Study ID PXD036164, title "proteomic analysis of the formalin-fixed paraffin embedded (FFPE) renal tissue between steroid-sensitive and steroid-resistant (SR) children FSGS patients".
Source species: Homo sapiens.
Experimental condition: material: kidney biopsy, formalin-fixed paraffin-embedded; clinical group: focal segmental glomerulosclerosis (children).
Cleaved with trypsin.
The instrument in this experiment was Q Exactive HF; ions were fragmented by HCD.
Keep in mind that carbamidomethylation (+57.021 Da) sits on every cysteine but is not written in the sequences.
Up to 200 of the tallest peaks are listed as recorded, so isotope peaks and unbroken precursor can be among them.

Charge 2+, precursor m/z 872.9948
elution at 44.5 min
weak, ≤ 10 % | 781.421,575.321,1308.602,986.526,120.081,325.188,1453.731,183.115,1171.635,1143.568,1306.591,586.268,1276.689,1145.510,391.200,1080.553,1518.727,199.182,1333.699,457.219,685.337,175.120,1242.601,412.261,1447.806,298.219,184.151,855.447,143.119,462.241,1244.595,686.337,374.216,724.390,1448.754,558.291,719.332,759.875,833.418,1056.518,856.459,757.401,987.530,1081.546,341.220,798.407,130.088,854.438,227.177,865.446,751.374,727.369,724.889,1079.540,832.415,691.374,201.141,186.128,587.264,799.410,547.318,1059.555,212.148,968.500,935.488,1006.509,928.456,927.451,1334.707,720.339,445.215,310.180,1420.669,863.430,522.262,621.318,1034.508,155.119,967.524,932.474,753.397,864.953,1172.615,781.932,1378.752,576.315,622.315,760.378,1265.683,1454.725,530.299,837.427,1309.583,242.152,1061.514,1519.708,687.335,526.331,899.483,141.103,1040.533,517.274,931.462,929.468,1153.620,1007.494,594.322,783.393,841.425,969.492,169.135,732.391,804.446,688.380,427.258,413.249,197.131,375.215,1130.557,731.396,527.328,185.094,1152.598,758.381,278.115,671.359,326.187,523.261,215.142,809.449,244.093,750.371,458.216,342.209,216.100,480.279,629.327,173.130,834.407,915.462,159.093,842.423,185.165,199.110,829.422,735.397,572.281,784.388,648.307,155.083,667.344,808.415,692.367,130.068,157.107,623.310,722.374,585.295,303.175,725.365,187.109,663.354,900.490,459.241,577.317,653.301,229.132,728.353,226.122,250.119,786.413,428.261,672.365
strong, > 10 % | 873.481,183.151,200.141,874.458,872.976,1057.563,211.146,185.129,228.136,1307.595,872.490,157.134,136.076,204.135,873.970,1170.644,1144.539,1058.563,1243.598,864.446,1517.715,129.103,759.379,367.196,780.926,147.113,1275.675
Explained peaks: y1 (147.113), y2 (204.135), y3 (367.196), y4 (480.279), y5 (594.322), y6 (757.401), y7 (899.483), y8 (986.526), y9 (1057.563), y10 (1170.644), y11 (1333.699), y12^2 (724.390), y13^2 (780.926), b2 (185.129), b4 (412.261), b5 (575.321), b10^2 (576.315), b11 (1265.683), b12 (1378.752), y1-H2O (129.103), y1-NH3 (130.088), y2-NH3 (187.109), y8-H2O (968.500), y9-NH3 (1040.533), y10-NH3 (1153.620), b5-NH3 (558.291), a2 (157.134), a5 (547.318), prec^2 (872.976), internal ILN (341.220), imm. Y (136.076), y12^2 iso1 (724.889), y13^2 iso1 (781.421), y7 iso1 (900.490), y8 iso1 (987.530), y9 iso1 (1058.563), y11 iso1 (1334.707)
Match: AILNYIASK(+14.02)YNLYGK
Estimated confidence: 85%
Modifications: methylation on K9
Elemental formula: C83H129N19O22
Calculated monoisotopic mass: 1743.9560 Da
Precursor error: +10.9 ppm
Explained intensity: 24%
Cleavages seen: 13 of 14
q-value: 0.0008
Observed mass: 1743.975 Da
Order not shown by the fragments: A1-I2